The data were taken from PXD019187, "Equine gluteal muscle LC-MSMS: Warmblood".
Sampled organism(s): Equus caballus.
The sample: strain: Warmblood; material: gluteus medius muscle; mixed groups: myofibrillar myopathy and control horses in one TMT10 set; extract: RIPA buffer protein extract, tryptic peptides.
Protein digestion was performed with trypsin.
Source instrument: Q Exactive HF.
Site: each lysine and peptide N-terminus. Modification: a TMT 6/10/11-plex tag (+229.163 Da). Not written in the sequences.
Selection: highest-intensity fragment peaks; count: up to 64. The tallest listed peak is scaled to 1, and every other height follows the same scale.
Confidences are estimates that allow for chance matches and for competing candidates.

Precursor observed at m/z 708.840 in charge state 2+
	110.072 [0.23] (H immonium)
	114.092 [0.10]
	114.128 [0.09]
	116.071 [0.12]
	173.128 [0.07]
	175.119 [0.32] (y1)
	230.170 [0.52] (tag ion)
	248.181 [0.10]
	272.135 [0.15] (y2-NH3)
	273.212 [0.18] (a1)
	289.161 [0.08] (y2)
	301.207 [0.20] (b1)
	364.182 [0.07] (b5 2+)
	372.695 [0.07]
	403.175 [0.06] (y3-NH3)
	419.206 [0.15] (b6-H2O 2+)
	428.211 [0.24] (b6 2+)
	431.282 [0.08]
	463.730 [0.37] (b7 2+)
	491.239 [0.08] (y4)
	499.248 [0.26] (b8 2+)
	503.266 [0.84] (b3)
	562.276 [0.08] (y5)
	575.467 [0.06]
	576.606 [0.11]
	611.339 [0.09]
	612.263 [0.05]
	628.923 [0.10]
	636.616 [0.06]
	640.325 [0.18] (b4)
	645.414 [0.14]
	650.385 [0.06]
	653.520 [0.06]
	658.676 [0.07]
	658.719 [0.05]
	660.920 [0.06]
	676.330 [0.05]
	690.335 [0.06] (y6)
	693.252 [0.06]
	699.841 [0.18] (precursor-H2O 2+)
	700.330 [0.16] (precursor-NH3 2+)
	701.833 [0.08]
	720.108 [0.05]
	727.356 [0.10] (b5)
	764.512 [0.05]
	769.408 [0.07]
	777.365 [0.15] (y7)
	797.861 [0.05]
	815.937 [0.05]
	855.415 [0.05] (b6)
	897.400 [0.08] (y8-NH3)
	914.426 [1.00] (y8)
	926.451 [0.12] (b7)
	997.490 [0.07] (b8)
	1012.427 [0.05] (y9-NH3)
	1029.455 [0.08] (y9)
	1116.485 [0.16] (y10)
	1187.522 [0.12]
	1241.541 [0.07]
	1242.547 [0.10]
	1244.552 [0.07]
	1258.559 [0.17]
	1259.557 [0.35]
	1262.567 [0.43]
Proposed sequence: ASDHSQAAMNR (99%)
Modified residues: only the fixed ones
Formula: C53[13C]4H94N19[15N]O20S
Theoretical neutral mass: 1415.6779 Da
Protein's organism: Equus caballus
Order taken from the database: none